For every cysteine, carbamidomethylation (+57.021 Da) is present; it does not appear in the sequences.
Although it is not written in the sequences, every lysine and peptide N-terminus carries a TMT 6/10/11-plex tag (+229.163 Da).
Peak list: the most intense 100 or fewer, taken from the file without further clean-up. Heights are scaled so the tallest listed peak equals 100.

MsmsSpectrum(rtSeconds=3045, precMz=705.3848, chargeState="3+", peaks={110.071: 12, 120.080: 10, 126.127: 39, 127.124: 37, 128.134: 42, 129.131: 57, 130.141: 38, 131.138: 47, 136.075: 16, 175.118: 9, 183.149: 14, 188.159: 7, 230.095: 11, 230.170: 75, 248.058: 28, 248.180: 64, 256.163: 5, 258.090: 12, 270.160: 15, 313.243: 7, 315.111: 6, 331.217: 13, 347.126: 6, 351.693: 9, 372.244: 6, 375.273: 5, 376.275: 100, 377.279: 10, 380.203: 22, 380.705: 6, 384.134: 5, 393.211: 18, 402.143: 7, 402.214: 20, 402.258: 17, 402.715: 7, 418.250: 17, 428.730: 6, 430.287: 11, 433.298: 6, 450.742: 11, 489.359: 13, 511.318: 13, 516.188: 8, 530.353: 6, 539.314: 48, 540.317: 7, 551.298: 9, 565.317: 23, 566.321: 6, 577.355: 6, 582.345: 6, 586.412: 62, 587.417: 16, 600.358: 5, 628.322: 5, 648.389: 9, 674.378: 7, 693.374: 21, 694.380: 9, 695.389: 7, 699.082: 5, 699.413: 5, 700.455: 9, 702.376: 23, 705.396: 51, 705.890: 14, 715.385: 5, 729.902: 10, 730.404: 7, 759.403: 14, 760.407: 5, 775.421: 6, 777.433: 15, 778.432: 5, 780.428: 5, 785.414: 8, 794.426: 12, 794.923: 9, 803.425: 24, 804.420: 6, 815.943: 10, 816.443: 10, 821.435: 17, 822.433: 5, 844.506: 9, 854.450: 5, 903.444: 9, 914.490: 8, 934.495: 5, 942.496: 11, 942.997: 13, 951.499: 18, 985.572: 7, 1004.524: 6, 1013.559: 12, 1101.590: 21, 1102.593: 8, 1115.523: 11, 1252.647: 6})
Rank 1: TAHYTPLPCGSNPLK, 99%
Precursor error: -3.3 ppm; Bonds covered: 12 of 14; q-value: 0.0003; Protein: H/ACA ribonucleoprotein complex subunit DKC1 (Dkc1, Q9ESX5); Location: 66-80; Taxon: Mus musculus; Measured neutral mass: 2113.133 Da; Residues the ladder does not order: P8-C9, G10-S11
Peaks accounted for: immonium H 110.071 | reporter ion 126.127 | reporter ion 127.124 | reporter ion 128.134 | reporter ion 129.131 | reporter ion 130.141 | reporter ion 131.138 | immonium Y 136.075 | internal PC-CO 230.095 | whole tag 230.170 | internal PC 258.090 | b3++ 270.160 | internal PCG 315.111 | b1 331.217 | b4++ 351.693 | y1 376.275 | y1 13C 377.279 | b5-H2O++ 393.211 | internal PCGS 402.143 | b5++ 402.214 | b2 402.258 | b5++ 13C 402.715 | b6++ 450.742 | y2 489.359 | a3 511.318 | internal PCGSN 516.188 | b3 539.314 | b3 13C 540.317 | y8++ 551.298 | y3 586.412 | y3 13C 587.417 | a4 674.378 | y4 700.455 | b4 702.376 | b5-H2O 785.414 | b5 803.425 | y6 844.506 | a7 985.572 | b7 1013.559 | y8 1101.590 | y8 13C 1102.593

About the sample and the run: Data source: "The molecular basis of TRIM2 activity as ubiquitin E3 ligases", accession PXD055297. The study covers Homo sapiens and Mus musculus. Sample conditions: method: TMT isobaric labelling, high pH reversed-phase fractionation, nanoLC-MS/MS DDA; fraction: fraction 3. The protease used was trypsin. Fragmented by HCD.